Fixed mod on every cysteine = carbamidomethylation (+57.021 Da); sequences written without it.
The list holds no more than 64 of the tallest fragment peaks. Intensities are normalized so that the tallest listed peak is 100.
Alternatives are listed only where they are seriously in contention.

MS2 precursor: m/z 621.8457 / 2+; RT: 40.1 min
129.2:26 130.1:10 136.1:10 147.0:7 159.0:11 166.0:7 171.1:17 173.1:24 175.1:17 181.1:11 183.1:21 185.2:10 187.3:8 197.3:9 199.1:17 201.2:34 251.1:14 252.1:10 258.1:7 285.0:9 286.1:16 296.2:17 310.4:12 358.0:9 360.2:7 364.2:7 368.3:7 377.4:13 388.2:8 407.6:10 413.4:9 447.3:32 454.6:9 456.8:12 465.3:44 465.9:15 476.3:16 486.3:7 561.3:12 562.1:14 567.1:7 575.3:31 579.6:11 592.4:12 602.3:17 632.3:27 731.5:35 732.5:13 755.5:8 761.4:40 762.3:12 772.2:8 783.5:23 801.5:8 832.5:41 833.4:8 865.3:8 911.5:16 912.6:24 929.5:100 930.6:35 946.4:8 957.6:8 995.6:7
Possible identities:
- LSLPTVANHYK - almost certain
Modifications: none
Chemical formula: C57H91N15O16
Precursor error: +0.0 ppm
Explained intensity: 47%
Bonds covered: 8 of 10
Species: Mycolicibacterium smegmatis
Residues the ladder does not order: L1-S2, H9-Y10
Labelled peaks: 147.0 [y1], 447.3 [y3], 561.3 [y4], 632.3 [y5], 731.5 [y6], 832.5 [y7], 929.5 [y8], 465.3 [y8^2], 201.2 [b2], 129.2 [y1-H2O], 911.5 [y8-H2O], 183.1 [b2-H2O], 296.2 [b3-H2O], 173.1 [a2], 136.1 [Imm-Y], 732.5 [y6 isotope], 833.4 [y7 isotope], 930.6 [y8 isotope]

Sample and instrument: organism=Mycolicibacterium smegmatis. Experimental condition: material: whole cells; medium: Middlebrook 7H9; time: mid-exponential phase (OD600 0.8); genotype: wild type. The peptides come from proteins digested with trypsin. Data were collected on Orbitrap Fusion. Fragment masses are of low resolution, good to about 0.5 m/z.